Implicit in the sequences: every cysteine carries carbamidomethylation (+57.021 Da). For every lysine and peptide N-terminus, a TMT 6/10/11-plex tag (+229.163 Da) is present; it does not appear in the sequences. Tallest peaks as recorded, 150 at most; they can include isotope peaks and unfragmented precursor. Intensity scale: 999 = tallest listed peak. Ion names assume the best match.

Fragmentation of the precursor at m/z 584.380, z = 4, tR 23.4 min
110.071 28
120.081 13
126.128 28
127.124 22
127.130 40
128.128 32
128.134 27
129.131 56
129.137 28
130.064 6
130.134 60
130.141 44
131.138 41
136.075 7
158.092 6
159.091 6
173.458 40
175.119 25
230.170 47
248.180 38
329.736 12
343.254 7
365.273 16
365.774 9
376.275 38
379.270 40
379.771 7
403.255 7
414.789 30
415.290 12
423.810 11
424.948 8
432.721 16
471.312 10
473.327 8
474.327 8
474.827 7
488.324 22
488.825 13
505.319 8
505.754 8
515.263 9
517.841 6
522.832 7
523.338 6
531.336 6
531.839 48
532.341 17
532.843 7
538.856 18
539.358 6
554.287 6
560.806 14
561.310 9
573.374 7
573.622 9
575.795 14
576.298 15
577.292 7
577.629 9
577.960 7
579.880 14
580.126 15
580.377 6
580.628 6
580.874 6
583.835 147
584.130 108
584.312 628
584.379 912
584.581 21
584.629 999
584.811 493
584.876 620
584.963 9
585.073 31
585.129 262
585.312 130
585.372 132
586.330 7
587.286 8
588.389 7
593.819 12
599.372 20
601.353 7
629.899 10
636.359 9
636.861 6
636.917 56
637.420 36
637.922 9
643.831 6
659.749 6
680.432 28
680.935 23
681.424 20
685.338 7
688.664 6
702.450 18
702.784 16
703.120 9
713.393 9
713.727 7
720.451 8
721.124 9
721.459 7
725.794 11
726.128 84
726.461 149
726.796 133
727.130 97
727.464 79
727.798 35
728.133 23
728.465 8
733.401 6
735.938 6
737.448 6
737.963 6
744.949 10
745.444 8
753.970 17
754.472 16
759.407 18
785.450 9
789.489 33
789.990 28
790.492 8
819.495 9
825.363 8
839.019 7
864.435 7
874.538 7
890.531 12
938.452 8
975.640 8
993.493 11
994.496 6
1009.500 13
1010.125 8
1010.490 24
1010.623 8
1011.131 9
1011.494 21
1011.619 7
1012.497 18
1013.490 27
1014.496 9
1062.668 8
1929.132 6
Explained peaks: 376.275: y1 +K | 423.810: y3(2+) +LK | 538.856: y5(2+) +TE | 588.389: y6(2+) +V | 636.917: y7(2+) +P | 424.948: y7(3+) | 753.970: y9(2+) +FS | 789.489: y10(2+) +A | 839.019: y11(2+) +V | 874.538: y12(2+) +A | 329.736: b2(2+) +KA | 379.270: b3(2+) +V | 414.789: b4(2+) +A | 975.640: b5 +F | 488.324: b5(2+) | 1062.668: b6 +S | 531.839: b6(2+) | 629.899: b8(2+) +PV | 680.432: b9(2+) +T | 744.949: b10(2+) +E | 522.832: b6-18(2+) | 735.938: b10-18(2+) | 579.880: p-18(4+) | 580.126: p-17(4+) | 584.379: p(4+) | 120.081: imm F | 230.170: cleaved tag | 126.128: reporter ion | 127.124: reporter ion | 127.130: reporter ion | 128.128: reporter ion | 128.134: reporter ion | 129.131: reporter ion | 129.137: reporter ion | 130.134: reporter ion | 130.141: reporter ion | 131.138: reporter ion | 379.771: b3(2+) 13C | 415.290: b4(2+) 13C | 488.825: b5(2+) 13C | 523.338: b6-18(2+) 13C | 532.341: b6(2+) 13C | 532.843: b6(2+) 13C2 | 539.358: y5(2+) 13C | 580.377: p-17(4+) 13C | 580.628: p-17(4+) 13C2 | 580.874: p-17(4+) 13C3 | 584.629: p(4+) 13C | 584.876: p(4+) 13C2 | 585.129: p(4+) 13C3 | 637.420: y7(2+) 13C | 637.922: y7(2+) 13C2 | 680.935: b9(2+) 13C | 754.472: y9(2+) 13C | 789.990: y10(2+) 13C | 790.492: y10(2+) 13C2
Top candidate: KAVAFSPVTELKK, probability 99%
Calculated monoisotopic mass: 2333.4858 Da
Share of listed intensity explained: 55%
Backbone bonds with an ion: 11 of 12
Source protein: ATP-dependent 6-phosphofructokinase, liver type (PFKL, P17858)
Species: Homo sapiens
Neutral mass: 2333.491 Da

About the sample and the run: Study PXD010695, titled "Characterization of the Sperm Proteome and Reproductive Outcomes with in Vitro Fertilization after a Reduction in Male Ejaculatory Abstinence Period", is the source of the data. The specimen is from Homo sapiens. Recorded for this sample: material: sperm from semen; clinical group: normal. Cleavage enzyme: trypsin. The measurements used Orbitrap Fusion as the mass spectrometer and HCD for fragmentation.